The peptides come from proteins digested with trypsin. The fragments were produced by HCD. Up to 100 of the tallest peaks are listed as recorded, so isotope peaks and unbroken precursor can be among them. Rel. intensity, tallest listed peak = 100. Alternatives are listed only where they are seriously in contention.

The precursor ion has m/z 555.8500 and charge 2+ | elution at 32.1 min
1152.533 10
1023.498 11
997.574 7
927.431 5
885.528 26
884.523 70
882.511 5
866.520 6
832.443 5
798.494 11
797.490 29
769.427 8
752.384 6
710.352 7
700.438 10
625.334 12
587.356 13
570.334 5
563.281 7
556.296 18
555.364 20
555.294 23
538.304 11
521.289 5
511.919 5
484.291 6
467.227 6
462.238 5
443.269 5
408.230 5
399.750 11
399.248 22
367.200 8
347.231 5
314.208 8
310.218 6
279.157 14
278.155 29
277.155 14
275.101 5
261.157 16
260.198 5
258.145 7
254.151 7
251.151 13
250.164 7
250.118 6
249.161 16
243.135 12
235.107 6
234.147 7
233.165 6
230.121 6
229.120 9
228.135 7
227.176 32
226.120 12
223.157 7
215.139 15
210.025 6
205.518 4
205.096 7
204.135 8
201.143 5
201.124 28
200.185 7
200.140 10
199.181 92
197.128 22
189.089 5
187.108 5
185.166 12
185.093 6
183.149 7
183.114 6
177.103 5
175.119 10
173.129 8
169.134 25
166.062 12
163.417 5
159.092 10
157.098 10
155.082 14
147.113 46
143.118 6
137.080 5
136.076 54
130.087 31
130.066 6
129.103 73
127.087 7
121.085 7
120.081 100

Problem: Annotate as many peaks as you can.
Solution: y1-H2O+ (129.10); y1-NH3+ (130.09); y1+ (147.11); a2+ (199.18); a2+ iso1 (200.19); b2+ (227.18); y2+ (260.20); b3+ (314.21); y7++ (399.25); y7++ iso1 (399.75); internal PINNV (538.30); y5+ (587.36); y6+ (700.44); y7+ (797.49); y7+ iso1 (798.49); y8+ (884.52); y8+ iso1 (885.53)

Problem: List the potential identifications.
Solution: IISPINNVLK, probability 0.99

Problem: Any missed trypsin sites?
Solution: None present.

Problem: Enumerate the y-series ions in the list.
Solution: y1, y2, y5, y6, y7 and y8.